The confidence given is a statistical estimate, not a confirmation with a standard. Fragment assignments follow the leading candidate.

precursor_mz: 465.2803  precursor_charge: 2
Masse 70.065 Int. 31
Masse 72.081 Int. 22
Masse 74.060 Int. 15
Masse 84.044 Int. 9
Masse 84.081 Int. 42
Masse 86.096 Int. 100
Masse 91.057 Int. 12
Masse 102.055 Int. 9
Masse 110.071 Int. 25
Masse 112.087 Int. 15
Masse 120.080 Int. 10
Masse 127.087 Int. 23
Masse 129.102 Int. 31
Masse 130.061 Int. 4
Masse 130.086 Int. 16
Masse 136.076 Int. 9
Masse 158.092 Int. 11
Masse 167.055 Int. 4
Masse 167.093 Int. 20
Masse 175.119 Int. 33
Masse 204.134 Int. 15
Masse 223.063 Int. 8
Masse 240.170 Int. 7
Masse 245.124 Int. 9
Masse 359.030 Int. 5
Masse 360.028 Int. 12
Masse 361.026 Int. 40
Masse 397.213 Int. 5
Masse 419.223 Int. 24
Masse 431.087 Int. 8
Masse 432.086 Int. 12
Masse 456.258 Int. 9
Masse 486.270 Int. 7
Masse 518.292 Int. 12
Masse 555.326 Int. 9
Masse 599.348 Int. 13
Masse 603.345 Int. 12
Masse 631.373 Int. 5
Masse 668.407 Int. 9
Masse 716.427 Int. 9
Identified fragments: y1 +R (175.119); y5 (603.345); y6 +I (716.427); b3 +[Carbamidomethyl]-RIE (456.258); b4 +V (555.326); b5 +L (668.407); y1-NH3 (158.092); y2-NH3 (245.124); immonium V (72.081); immonium E-H2O (84.044); immonium L/I (86.096); immonium E (102.055); immonium R-NH3 (112.087)
Peptide: [Carbamidomethyl]-RIEVLSR
Certainty: medium
Measured neutral mass: 928.546 Da

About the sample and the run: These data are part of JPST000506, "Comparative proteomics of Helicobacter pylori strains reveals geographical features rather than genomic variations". Recorded for this sample: organism: Helicobacter pylori. Proteins were cut into peptides with trypsin.